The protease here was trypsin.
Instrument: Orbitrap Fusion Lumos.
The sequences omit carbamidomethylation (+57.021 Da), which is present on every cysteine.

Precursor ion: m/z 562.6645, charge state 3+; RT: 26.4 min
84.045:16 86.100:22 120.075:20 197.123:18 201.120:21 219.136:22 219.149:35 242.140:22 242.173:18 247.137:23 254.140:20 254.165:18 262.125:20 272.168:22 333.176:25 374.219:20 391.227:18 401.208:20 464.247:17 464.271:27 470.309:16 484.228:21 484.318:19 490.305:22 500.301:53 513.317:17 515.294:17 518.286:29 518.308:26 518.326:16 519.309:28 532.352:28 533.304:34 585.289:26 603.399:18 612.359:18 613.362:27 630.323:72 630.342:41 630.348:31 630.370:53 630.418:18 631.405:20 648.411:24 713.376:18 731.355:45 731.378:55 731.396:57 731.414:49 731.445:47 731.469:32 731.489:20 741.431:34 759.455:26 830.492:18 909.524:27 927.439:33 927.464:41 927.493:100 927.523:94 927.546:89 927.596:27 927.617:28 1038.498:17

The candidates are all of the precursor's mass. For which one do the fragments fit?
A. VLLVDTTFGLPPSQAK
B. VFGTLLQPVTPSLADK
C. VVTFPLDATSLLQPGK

Option B, VFGTLLQPVTPSLADK.

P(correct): 0.99
Peaks accounted for:
| m/z | ion |
|---|---|
| 927.523 | y9 |
| 731.396 | y7 |
| 500.301 | b5-H2O |
| 219.149 | a2 |
| 741.431 | b7-H2O |
| 533.304 | y5 |
| 731.469 | a7 |
| 630.348 | y6 |
| 519.309 | y10-H2O(2+) |
| 909.524 | y9-H2O |
| 613.362 | b6-H2O |
| 464.271 | y9(2+) |
| 518.308 | b5 |
| 759.455 | b7 |
| 333.176 | y3 |
| 247.137 | b2 |
| 272.168 | int(GTL) |
| 86.100 | Imm-L/I |
| 490.305 | a5 |
| 631.405 | b6 |
| 830.492 | y8 |
| 713.376 | y7-H2O |
| 603.399 | a6 |
| 612.359 | y6-H2O |
| 515.294 | y5-H2O |
| 84.045 | Imm-Q-NH3 |